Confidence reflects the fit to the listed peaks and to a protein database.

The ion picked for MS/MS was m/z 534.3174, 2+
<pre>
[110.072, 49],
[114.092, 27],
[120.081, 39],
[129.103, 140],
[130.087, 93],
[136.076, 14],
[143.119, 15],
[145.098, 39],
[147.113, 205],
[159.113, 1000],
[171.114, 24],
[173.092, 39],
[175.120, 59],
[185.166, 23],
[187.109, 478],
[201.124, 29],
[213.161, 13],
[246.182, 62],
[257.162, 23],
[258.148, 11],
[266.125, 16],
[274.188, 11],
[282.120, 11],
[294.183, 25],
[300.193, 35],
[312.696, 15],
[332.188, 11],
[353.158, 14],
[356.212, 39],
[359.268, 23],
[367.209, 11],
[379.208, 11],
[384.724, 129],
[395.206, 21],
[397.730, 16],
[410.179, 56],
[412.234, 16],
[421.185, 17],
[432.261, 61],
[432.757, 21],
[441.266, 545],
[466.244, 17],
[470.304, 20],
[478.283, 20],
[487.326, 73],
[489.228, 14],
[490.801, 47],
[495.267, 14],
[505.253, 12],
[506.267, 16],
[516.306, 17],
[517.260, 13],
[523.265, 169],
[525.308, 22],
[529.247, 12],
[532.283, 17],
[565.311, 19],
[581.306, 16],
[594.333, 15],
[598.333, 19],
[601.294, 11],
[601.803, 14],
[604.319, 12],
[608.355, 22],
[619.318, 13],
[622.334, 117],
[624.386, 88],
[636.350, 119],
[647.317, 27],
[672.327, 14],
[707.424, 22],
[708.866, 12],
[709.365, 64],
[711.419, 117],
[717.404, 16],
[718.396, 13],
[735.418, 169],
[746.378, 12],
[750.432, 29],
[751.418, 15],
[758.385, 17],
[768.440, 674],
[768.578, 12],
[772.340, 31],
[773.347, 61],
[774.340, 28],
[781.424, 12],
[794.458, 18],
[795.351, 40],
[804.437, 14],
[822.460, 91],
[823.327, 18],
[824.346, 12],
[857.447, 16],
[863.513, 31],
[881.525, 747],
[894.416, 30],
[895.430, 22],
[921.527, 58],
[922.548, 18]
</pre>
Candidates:
1. SVLGSHQLVK: high, 99%
Theoretical neutral mass: 1066.6135 Da
Error: +6.3 ppm
Matched intensity: 75%
Cleavages seen: 9 of 9
Source protein: Large ribosomal subunit protein bL17 (rplQ, Q72CF3)
Position in protein: 68-77
Observed mass: 1066.620 Da
Order not fixed by the main ion series: none
Assigned peaks:
- y1, 147.11
- y2, 246.18
- y3, 359.27
- y4, 487.33
- y5, 624.39
- y5^2+, 312.70
- y6, 711.42
- y6^2+, 356.21
- y7, 768.44
- y7^2+, 384.72
- y8, 881.53
- y8^2+, 441.27
- y9^2+, 490.80
- b2, 187.11
- b3, 300.19
- b6, 581.31
- b7, 709.37
- b9, 921.53
- y1-H2O, 129.10
- y1-NH3, 130.09
- y4-NH3, 470.30
- y7-H2O, 750.43
- y7-NH3, 751.42
- y8-H2O, 863.51
- y8-H2O^2+, 432.26
- y8-NH3^2+, 432.76
- b8-H2O, 804.44
- a2, 159.11
- precursor-H2O^2+, 525.31
- internal LG-CO, 143.12
- internal LG, 171.11
- internal VL-CO, 185.17
- internal VL, 213.16
- internal LGS, 258.15
- internal HQ, 266.13
- internal GSH, 282.12
- internal SHQ, 353.16
- internal HQL, 379.21
- internal LGSH, 395.21
- internal GSHQ, 410.18
- internal SHQL, 466.24
- internal HQLV, 478.28
- immonium H, 110.07

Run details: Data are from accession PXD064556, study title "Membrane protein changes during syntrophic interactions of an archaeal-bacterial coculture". The study's record names Nitratidesulfovibrio vulgaris str. Hildenborough and Methanococcus maripaludis S2. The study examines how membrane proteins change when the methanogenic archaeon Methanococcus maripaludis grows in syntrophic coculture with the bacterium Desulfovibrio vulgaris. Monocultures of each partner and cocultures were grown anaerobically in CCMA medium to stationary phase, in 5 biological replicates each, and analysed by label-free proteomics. The peptides come from proteins digested with trypsin. Fragmentation was carried out by HCD, with Orbitrap Exploris 480 as the instrument.